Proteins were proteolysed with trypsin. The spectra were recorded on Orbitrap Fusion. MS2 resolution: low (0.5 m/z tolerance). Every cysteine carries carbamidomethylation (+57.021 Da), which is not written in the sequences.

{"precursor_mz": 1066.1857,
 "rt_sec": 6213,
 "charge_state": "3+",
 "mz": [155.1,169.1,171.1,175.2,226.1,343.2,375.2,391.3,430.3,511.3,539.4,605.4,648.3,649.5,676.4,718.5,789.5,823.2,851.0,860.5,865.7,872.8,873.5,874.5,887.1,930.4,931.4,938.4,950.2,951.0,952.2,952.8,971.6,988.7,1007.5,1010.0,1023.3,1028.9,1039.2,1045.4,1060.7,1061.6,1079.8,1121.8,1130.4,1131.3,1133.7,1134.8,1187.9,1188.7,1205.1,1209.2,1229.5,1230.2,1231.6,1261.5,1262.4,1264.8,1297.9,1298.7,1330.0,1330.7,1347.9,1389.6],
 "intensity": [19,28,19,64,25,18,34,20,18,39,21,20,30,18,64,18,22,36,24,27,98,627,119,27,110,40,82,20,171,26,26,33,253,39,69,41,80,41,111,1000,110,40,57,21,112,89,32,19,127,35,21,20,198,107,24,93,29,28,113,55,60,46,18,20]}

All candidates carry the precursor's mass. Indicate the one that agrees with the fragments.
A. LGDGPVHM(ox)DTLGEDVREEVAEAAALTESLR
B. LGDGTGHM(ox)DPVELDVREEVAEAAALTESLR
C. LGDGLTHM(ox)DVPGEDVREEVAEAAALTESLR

LGDGPVHM(ox)DTLGEDVREEVAEAAALTESLR, choice A.

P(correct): 99%
Peak identities: 872.8 [y16^2] | 1187.9 [y22^2] | 1130.4 [y21^2] | 1039.2 [b10] | 1261.5 [y23^2] | 931.4 [y9] | 1023.3 [y19^2] | 175.2 [y1] | 1079.8 [y20^2] | 823.2 [b8] | 375.2 [y3] | 860.5 [y8] | 1209.2 [b12] | 938.4 [b9] | 171.1 [b2]